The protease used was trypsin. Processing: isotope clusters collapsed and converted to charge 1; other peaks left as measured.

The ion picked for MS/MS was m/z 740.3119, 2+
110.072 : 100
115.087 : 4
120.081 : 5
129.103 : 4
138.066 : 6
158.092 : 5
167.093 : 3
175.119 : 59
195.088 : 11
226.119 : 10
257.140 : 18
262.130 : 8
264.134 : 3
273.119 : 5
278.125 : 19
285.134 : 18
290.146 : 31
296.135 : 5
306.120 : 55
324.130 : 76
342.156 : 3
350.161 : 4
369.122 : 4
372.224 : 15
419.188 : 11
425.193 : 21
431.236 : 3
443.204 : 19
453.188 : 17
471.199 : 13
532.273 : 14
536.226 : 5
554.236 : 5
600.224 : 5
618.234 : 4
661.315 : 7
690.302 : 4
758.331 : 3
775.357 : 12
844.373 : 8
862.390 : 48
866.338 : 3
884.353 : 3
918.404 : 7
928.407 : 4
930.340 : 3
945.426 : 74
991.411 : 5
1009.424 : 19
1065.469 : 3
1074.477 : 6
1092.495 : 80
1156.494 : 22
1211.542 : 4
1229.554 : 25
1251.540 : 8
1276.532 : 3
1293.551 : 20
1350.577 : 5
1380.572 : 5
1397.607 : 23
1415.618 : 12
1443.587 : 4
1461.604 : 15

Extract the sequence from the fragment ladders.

At charge 2+, a precursor m/z of 740.3119 gives a neutral mass of 1478.609 Da.

The y-ion series, read from the C-terminus, with a start of 19.018 (water plus a proton):
y1 175.119: +156.101 = R
y2 290.146: +115.027 = D
y3 419.188: +129.042 = E
y4 532.273: +113.085 = L/I
y5 661.315: +129.042 = E
y6 775.357: +114.042 = N
y7 862.390: +87.033 = S
y8 1009.424: +147.034 = M(+15.99)
y9 1156.494: +147.070 = F
y10 1293.551: +137.057 = H
y11 1350.577: +57.026 = G
MH+ exceeds the last y ion by 129.04, corresponding to E

Series: b; read from: N-terminus; start: a proton (1.007):
b? 324.130: +323.123 = a gap that could be H + W
b? 471.199: +147.069 = F
b? 618.234: +147.035 = M(+15.99)

Record: peptide EGHFM(+15.99)SNEIEDR, matched; mass 1478.610 Da, calculated. Telling L from I takes more than these masses.

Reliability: 99%
Fragment assignments: {"y1": 175.119, "y2": 290.146, "y3": 419.188, "y4": 532.273, "y5": 661.315, "y6": 775.357, "y7": 862.390, "y8": 1009.424, "y9": 1156.494, "y10": 1293.551, "y11": 1350.577, "b3": 324.130, "b4": 471.199, "b5": 618.234, "y1-NH3": 158.092, "y2-NH3": 273.119, "y6-NH3": 758.331, "y7-H2O": 844.373, "y8-CH4SO": 945.426, "y8-H2O": 991.411, "y9-CH4SO": 1092.495, "y10-CH4SO": 1229.554, "y10-NH3": 1276.532, "b3-H2O": 306.120, "b4-H2O": 453.188, "b5-CH4SO": 554.236, "b5-H2O": 600.224, "b8-CH4SO": 884.353, "b8-H2O": 930.340, "a3": 296.135, "a4": 443.204, "int GH-CO": 167.093, "int GH": 195.088, "int HF-CO": 257.140, "int HF": 285.134, "int GHF": 342.156, "imm(H)": 110.072, "imm(F)": 120.081}